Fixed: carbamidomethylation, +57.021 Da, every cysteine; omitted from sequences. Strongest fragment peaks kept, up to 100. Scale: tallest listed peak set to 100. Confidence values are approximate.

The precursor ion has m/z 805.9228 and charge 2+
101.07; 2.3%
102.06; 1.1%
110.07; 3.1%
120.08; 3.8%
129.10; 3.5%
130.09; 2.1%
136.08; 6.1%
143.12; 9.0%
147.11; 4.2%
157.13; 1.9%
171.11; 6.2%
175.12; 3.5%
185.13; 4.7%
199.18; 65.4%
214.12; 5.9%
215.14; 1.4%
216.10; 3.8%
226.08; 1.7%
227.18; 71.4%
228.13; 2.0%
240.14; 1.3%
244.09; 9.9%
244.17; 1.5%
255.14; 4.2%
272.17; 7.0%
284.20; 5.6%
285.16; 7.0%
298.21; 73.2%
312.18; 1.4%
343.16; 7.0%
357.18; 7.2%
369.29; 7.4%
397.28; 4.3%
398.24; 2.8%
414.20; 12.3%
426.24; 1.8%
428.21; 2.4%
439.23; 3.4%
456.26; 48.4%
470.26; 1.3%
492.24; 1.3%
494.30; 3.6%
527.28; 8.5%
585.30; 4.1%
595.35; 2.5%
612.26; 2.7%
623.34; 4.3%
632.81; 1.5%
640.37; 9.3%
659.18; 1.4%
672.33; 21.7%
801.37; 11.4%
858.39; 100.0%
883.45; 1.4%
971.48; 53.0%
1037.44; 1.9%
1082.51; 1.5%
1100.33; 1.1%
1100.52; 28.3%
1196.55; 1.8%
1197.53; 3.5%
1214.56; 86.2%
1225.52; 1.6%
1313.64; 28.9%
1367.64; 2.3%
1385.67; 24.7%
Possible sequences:
1. IIAVNEIGESEPSPR: very high, 99%
PTMs: none
Elemental formula: C69H115N19O25
Theoretical neutral mass: 1609.8312 Da
Mass error: -0.1 ppm
Matched intensity: 89%
Backbone bonds with an ion: 12 of 14
Source protein: Titin isoform X1 (ttn.2, A0AC58GHF7)
Organism: Danio rerio
Neutral mass: 1609.831 Da
Order taken from the database: P12-S13
Peak labels:
- y1, 175.12
- y2, 272.17
- y4, 456.26
- y5, 585.30
- y6, 672.33
- y7, 801.37
- y8, 858.39
- y9, 971.48
- y10, 1100.52
- y11, 1214.56
- y12, 1313.64
- b2, 227.18
- b3, 298.21
- b4, 397.28
- b6, 640.37
- y2-NH3, 255.14
- y4-NH3, 439.23
- y10-H2O, 1082.51
- y11-H2O, 1196.55
- y11-NH3, 1197.53
- y13-NH3, 1367.64
- b5-NH3, 494.30
- b6-NH3, 623.34
- a2, 199.18
- a4, 369.29
- internal-AV-CO, 143.12
- internal-IA-CO, 157.13
- internal-AV, 171.11
- internal-IA, 185.13
- internal-VN, 214.12
- internal-NE-CO, 216.10
- internal-NE-H2O, 226.08
- internal-NE, 244.09
- internal-IAV, 284.20
- internal-AVN, 285.16
- internal-VNE, 343.16
- internal-NEI, 357.18
- internal-IAVN, 398.24
- internal-AVNE, 414.20
- E immonium, 102.06

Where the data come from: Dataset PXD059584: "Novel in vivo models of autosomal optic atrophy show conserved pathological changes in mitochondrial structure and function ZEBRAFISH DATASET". The sample originates from Danio rerio. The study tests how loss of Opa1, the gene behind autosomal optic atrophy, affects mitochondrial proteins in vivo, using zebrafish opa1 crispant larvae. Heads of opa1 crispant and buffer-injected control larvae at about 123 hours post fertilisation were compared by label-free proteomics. Sample conditions: material: larval heads. The digestion used trypsin. Instrument for these spectra: Q Exactive. Note that fragments of known charge are reported as if singly charged.